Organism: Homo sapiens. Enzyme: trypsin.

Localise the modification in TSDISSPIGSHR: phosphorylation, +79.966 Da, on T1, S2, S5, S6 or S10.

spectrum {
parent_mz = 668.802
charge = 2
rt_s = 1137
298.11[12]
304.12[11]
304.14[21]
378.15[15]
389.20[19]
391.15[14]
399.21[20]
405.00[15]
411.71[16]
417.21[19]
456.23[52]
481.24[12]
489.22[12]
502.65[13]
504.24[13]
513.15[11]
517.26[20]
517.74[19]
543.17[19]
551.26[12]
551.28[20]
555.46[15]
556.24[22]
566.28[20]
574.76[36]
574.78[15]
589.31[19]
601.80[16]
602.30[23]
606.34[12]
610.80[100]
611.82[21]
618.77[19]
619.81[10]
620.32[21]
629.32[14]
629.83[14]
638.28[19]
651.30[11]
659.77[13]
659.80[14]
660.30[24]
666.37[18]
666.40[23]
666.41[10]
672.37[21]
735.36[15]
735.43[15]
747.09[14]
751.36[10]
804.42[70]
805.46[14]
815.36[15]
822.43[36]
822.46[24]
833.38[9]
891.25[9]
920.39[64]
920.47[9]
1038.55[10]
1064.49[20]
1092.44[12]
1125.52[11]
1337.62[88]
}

TSDISS(ph)PIGSHR, modified at S6. The site that agrees with b_5 at 504.24 and y_7 at 833.38 is S6 and not S5. The observation of b_3 at 304.12, b_5 at 504.24 and y_10^2+ at 574.76 is consistent with S6 and inconsistent with S2. Judged by y_3 at 399.21, y_4 at 456.23 and y_6 at 666.37, the fit is to S6 and not to S10.

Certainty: 0.99
Matched peaks:
m/z 304.12: b_3
m/z 399.21: y_3
m/z 411.71: y_8-98^2+
m/z 456.23: y_4
m/z 504.24: b_5
m/z 574.76: y_10^2+
m/z 619.81: prec-98^2+
m/z 659.80: prec-18^2+
m/z 666.37: y_6
m/z 815.36: y_7-18
m/z 822.43: y_8-98
m/z 833.38: y_7
m/z 920.39: y_8
m/z 1064.49: b_11-98